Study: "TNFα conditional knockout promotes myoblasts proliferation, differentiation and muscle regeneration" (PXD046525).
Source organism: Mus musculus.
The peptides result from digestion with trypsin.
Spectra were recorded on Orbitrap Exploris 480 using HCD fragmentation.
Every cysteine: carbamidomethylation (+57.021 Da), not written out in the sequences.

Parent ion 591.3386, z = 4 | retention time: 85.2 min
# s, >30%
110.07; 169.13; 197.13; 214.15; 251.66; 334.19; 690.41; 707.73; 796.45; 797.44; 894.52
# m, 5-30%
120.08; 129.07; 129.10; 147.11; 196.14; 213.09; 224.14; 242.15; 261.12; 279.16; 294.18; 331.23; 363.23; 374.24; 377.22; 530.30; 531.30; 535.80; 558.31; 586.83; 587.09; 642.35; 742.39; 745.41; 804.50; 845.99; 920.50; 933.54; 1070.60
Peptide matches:
- QIPVHPVPDPLVHEVLNLAFK [0.99]
Monoisotopic mass: 2361.3209 Da
Precursor mass error: +1.9 ppm
Share of listed intensity explained: 78%
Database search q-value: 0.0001
Protein: FRY like transcription coactivator (Fryl, F8VQ05)
Protein positions: 137-157
Species: Mus musculus
Measured neutral mass: 2361.325 Da
Order not shown by the fragments: Q1-I2, P3-V4, P8-D9, P10-V12, V15-A19
Peaks accounted for: [(110.07, "immonium H"), (120.08, "immonium F"), (129.10, "y1-18"), (147.11, "y1"), (169.13, "int. PV-28"), (197.13, "int. PV"), (213.09, "int. PD"), (214.15, "a2"), (224.14, "b2-18"), (242.15, "b2"), (279.16, "b5-18^2"), (294.18, "y2"), (334.19, "int. PVH"), (377.22, "b7-18^2"), (531.30, "y14^3"), (535.80, "y9^2"), (558.31, "b5-17"), (586.83, "prec-18^4"), (587.09, "prec-17^4"), (642.35, "y17^3"), (690.41, "y12^2"), (707.73, "y19^3"), (796.45, "y14^2"), (804.50, "y7"), (845.99, "y15^2"), (894.52, "y16^2"), (933.54, "y8"), (1070.60, "y9")]